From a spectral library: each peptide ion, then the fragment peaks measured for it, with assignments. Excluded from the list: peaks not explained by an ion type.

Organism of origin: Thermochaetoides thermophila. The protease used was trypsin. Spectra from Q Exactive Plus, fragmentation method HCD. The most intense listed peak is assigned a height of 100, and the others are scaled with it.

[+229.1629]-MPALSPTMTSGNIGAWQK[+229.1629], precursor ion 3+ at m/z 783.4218
104.05   7.62 = M immonium
159.09   11.34 = W immonium
230.17   28.91 = tag ion
361.21   17.15 = b1
376.27   48.41 = y1
487.31   7.52 = y2-NH3
504.33   41.19 = y2
529.30   11.51 = b3
642.38   36.47 = b4
690.41   45.63 = y3
711.41   15.47 = b5-H2O
729.42   76.17 = b5
761.45   20.90 = y4
818.47   100.00 = y5
909.51   12.49 = b7-H2O
927.52   28.56 = b7
931.55   10.33 = y6
1058.56   16.32 = b8
1102.62   10.04 = y8
1159.60   8.66 = b9
1189.65   8.06 = y9
Confidence in the match: firm, 99%

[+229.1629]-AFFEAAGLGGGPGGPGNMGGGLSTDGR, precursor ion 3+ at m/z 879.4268
155.08   11.99 = int(GP)
212.10   12.12 = int(GGP)
230.17   10.71 = tag ion
232.14   42.14 = y2
269.12   14.81 = int(PGN)
301.21   7.77 = b1
326.15   10.02 = int(GPGN)
448.21   9.32 = y4
448.27   10.29 = b2
535.25   22.51 = y5
595.35   12.07 = b3
609.78   15.09 = y13^2
648.33   7.82 = y6
705.35   10.49 = y7
715.33   20.78 = y16^2
724.39   42.31 = b4
762.37   20.70 = y8
795.42   46.19 = b5
819.39   77.59 = y9
866.46   45.70 = b6
905.47   7.71 = b7-H2O
923.48   100.00 = b7
950.43   35.11 = y10
1008.57   8.94 = a8
1036.56   34.99 = b8
1064.48   14.71 = y11
1093.59   23.44 = b9
1121.50   12.22 = y12
1150.61   22.79 = b10
1201.52   7.31 = y13-NH3
1207.63   42.04 = b11
1218.55   50.98 = y13
1275.57   15.05 = y14
1332.59   11.05 = y15
1418.72   7.21 = b14
1429.64   14.07 = y16
Confidence in the match: firm, 99%

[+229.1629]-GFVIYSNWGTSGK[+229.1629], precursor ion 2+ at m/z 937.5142
136.08   10.54 = Y immonium
230.17   100.00 = tag ion
287.19   14.16 = b1
376.27   40.90 = y1
406.26   20.36 = a2
433.30   19.73 = y2
434.26   44.60 = b2
505.33   25.63 = a3
520.33   15.87 = y3
533.33   84.50 = b3
618.42   10.92 = a4
621.37   16.99 = y4
646.41   72.76 = b4
678.40   47.49 = y5
809.47   40.49 = b5
864.48   40.18 = y6
896.51   18.33 = b6
928.50   19.53 = prec-H2O^2
929.00   51.32 = prec-NH3^2
978.52   22.76 = y7
1010.55   30.13 = b7
1065.55   52.33 = y8
1168.63   10.22 = a8
1196.62   12.34 = b8
1228.61   54.11 = y9
1341.70   26.72 = y10
1440.77   11.84 = y11
Confidence in the match: firm, 99%